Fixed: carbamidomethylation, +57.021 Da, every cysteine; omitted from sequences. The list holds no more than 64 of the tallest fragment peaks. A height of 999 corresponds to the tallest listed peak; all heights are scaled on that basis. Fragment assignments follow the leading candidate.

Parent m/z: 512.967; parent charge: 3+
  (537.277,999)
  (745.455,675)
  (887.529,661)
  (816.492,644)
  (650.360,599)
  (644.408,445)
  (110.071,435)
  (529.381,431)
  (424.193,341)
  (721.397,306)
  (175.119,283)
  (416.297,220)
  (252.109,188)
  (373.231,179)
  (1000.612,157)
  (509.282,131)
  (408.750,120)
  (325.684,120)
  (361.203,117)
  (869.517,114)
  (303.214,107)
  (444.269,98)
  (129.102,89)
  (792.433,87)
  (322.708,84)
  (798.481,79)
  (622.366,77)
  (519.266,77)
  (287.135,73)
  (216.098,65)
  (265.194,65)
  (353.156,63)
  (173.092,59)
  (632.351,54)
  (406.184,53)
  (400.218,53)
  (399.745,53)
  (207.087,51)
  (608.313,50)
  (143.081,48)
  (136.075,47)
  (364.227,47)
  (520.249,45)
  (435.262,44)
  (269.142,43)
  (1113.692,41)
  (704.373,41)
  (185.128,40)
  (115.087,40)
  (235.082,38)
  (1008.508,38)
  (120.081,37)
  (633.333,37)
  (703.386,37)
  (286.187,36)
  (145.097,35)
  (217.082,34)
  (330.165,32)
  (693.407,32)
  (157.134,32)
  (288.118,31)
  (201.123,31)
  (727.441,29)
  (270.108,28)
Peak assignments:
| m/z | ion |
|---|---|
| 110.071 | imm(H) |
| 115.087 | int. AA-CO |
| 143.081 | int. AA |
| 145.097 | int. TA-CO |
| 157.134 | int. AL-CO |
| 173.092 | int. TA |
| 175.119 | y1 |
| 185.128 | int. AL |
| 216.098 | int. NT |
| 217.082 | int. TD |
| 235.082 | b2-NH3 |
| 252.109 | b2 |
| 265.194 | y4^2 |
| 269.142 | b5^2 |
| 270.108 | int. ATD-H2O |
| 286.187 | y2-NH3 |
| 287.135 | int. NTA |
| 288.118 | int. ATD |
| 303.214 | y2 |
| 322.708 | y5^2 |
| 325.684 | b6^2 |
| 330.165 | int. TDL |
| 353.156 | b3 |
| 361.203 | b7^2 |
| 364.227 | y6-H2O^2 |
| 373.231 | y6^2 |
| 399.745 | y7-H2O^2 |
| 400.218 | int. NTAL |
| 406.184 | b4-H2O |
| 408.750 | y7^2 |
| 416.297 | y3 |
| 424.193 | b4 |
| 435.262 | y8-H2O^2 |
| 444.269 | y8^2 |
| 509.282 | a5 |
| 519.266 | b5-H2O |
| 520.249 | b5-NH3 |
| 529.381 | y4 |
| 537.277 | b5 |
| 622.366 | a6 |
| 632.351 | b6-H2O |
| 633.333 | b6-NH3 |
| 644.408 | y5 |
| 650.360 | b6 |
| 693.407 | a7 |
| 703.386 | b7-H2O |
| 704.373 | b7-NH3 |
| 721.397 | b7 |
| 727.441 | y6-H2O |
| 745.455 | y6 |
| 792.433 | b8 |
| 798.481 | y7-H2O |
| 816.492 | y7 |
| 869.517 | y8-H2O |
| 887.529 | y8 |
| 1000.612 | y9 |
| 1008.508 | b10 |
| 1113.692 | y10 |
First choice: HNTALLAATDLLKR
Confidence: firm
Elemental formula: C67H117N21O20; Calculated monoisotopic mass: 1535.8784 Da; Share of listed intensity explained: 97%; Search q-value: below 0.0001; Protein match: Ubiquinone biosynthesis monooxygenase COQ6, mitochondrial (COQ6, Q9Y2Z9); Location: 419-432; Taxon: Homo sapiens; Neutral mass: 1535.879 Da; Order not shown by the fragments: H1-N2

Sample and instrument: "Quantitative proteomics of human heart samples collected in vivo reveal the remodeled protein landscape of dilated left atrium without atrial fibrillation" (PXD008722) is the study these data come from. Taxon: Homo sapiens. Digested with trypsin. The instrument in this experiment was Q Exactive; ions were fragmented by HCD.